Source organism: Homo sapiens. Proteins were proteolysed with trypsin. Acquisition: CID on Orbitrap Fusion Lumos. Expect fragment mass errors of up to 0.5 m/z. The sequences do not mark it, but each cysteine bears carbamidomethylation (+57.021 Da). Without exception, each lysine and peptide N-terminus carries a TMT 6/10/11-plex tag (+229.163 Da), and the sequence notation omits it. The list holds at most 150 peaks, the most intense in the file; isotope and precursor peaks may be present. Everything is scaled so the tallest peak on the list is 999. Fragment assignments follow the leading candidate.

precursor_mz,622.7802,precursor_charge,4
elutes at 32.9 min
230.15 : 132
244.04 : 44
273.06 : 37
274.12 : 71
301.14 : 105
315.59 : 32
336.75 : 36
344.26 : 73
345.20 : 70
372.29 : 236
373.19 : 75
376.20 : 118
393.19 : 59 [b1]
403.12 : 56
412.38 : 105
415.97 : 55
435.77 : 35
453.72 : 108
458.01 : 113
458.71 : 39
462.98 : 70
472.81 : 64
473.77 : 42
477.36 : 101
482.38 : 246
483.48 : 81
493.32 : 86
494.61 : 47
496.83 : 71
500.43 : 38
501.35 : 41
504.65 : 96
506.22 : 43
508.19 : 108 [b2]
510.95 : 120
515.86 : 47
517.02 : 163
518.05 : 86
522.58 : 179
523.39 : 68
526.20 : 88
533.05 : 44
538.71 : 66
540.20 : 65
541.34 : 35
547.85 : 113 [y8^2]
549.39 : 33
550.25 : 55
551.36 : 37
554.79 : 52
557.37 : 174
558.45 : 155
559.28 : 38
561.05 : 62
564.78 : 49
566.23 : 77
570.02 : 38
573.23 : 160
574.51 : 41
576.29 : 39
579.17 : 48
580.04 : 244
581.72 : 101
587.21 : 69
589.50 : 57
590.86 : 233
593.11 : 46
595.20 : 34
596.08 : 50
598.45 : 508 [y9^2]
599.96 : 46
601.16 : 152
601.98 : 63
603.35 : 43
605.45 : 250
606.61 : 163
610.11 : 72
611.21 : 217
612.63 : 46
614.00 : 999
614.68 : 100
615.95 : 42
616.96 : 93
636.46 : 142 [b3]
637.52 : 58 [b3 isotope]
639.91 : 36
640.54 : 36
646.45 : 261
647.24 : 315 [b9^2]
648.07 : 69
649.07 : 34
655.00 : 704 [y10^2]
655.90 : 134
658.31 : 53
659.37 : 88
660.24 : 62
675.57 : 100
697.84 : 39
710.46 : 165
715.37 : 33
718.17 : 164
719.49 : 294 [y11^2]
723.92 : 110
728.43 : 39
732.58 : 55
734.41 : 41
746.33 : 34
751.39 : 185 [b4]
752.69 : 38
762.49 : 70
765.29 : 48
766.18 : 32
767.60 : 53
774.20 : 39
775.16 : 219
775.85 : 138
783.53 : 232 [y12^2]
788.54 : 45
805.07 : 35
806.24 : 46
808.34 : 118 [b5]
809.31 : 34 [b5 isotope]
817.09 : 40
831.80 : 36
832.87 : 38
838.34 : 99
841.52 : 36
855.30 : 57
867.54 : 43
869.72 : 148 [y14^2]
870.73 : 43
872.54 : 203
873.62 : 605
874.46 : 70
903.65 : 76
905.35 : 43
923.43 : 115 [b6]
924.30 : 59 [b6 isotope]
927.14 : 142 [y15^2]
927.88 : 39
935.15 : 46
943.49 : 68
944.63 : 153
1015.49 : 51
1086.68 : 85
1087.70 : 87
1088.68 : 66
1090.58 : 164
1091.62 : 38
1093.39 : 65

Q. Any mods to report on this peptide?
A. No, none.

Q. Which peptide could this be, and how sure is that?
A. YDQDGDQELTEHEHQQMR (high)

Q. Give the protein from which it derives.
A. Polycystin-2 (PKD2, Q13563), residues 762 to 779.

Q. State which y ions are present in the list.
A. y8, y9, y10, y11, y12, y14 and y15.

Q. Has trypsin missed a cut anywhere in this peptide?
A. Missed sites: 0.

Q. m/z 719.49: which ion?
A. The ion y11^2 accounts for m/z 719.49: the last 11 residues (ELTEHEHQQMR), charge 2+.